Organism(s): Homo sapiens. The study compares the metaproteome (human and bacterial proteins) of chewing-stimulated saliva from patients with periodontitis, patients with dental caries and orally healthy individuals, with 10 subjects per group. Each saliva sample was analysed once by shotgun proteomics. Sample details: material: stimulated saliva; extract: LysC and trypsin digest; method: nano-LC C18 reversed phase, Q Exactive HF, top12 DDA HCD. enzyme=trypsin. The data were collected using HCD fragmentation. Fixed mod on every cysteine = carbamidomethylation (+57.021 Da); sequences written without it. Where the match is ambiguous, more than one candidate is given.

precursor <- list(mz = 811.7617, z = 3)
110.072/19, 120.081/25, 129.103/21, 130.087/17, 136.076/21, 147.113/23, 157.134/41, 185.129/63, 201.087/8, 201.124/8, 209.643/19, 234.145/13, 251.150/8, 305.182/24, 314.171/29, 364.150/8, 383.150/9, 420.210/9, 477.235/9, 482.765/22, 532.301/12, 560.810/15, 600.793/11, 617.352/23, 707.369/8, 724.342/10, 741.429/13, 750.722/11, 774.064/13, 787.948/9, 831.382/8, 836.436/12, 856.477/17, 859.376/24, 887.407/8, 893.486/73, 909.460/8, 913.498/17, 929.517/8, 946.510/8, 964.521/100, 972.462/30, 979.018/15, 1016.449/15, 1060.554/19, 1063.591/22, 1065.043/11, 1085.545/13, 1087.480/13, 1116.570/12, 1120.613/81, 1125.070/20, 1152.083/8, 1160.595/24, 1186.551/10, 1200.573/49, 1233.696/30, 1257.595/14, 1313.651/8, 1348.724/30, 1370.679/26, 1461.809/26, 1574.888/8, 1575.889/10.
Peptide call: IAEYMNHLIDIGVAGFRIDASK [possible, 50%] or IAEYMNHLIDIGVAGFRLDASK [possible, 50%]
Mass alone cannot separate the I and L versions.
Observed mass: 2432.263 Da
Peak identities for the first candidate: [(110.07, "imm(H)"), (120.08, "imm(F)"), (129.10, "y(1)-H2O"), (130.09, "y(1)-NH3"), (136.08, "imm(Y)"), (147.11, "y(1)"), (157.13, "a(2)"), (185.13, "b(2)"), (201.09, "int. AE"), (234.15, "y(2)"), (251.15, "int. HL"), (305.18, "y(3)"), (314.17, "b(3)"), (364.15, "int. AEY"), (383.15, "int. MNH"), (420.21, "y(4)"), (477.24, "b(4)"), (482.77, "y(9)(2+)"), (532.30, "y(10)(2+)"), (560.81, "y(11)(2+)"), (600.79, "b(10)(2+)"), (617.35, "y(12)(2+)"), (707.37, "y(19)(3+)"), (774.06, "y(21)(3+)"), (787.95, "y(15)(2+)"), (831.38, "a(7)"), (856.48, "y(16)(2+)"), (859.38, "b(7)"), (893.49, "y(8)"), (913.50, "y(17)(2+)"), (946.51, "y(9)-H2O"), (964.52, "y(9)"), (972.46, "b(8)"), (979.02, "y(18)(2+)"), (1060.55, "y(19)(2+)"), (1063.59, "y(10)"), (1065.04, "b(19)(2+)"), (1085.55, "b(9)"), (1116.57, "y(20)-NH3(2+)"), (1120.61, "y(11)"), (1125.07, "y(20)(2+)"), (1152.08, "y(21)-NH3(2+)"), (1160.60, "y(21)(2+)"), (1200.57, "b(10)"), (1233.70, "y(12)"), (1313.65, "b(11)"), (1348.72, "y(13)"), (1370.68, "b(12)"), (1461.81, "y(14)"), (1574.89, "y(15)"), (1575.89, "y(15) iso1")]